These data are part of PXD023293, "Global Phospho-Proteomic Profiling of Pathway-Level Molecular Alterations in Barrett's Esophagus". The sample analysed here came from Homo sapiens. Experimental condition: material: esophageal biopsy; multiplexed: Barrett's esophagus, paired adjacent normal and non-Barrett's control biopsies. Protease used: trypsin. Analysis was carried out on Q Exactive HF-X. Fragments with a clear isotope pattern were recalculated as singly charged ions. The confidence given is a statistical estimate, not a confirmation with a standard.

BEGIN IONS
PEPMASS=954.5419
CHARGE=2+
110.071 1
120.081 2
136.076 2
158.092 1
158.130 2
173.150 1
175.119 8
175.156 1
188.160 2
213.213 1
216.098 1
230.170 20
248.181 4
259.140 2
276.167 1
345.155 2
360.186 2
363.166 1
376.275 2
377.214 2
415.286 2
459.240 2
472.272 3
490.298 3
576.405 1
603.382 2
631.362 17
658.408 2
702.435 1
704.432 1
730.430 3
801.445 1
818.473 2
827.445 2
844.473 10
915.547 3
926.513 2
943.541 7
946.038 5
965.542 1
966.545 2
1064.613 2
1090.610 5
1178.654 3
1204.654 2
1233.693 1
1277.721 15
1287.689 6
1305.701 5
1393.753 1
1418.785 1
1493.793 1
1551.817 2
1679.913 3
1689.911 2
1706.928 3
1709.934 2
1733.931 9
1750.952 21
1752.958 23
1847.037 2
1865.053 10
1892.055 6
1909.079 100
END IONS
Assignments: 175.119: y1, 276.167: y2, 377.214: y3, 490.298: y4, 603.382: y5, 704.432: y6, 818.473: y7, 965.542: y8, 1064.613: y9, 1178.654: y10, 1277.721: y11, 1493.793: y13, 415.286: b2, 631.362: b4, 730.430: b5, 844.473: b6, 943.541: b7, 472.272: b7^2, 1090.610: b8, 1204.654: b9, 1305.701: b10, 1418.785: b11, 158.092: y1-NH3, 259.140: y2-NH3, 360.186: y3-NH3, 801.445: y7-NH3, 827.445: b6-NH3, 926.513: b7-NH3, 1287.689: b10-H2O, 702.435: a5, 915.547: a7, 345.155: int(FNT-H2O), 363.166: int(FNT), 120.081: imm(F), 230.170: whole tag
Interpretation: (tmt)-KGTDVNVFNTILTTR (confidence 60%) / K(tmt)GTDVNVFNTILTTR (confidence 40%)
Too few site-determining ions to place the modification firmly.
From protein: Annexin A1 (ANXA1, P04083) | Protein positions: 214-228 | Organism: Homo sapiens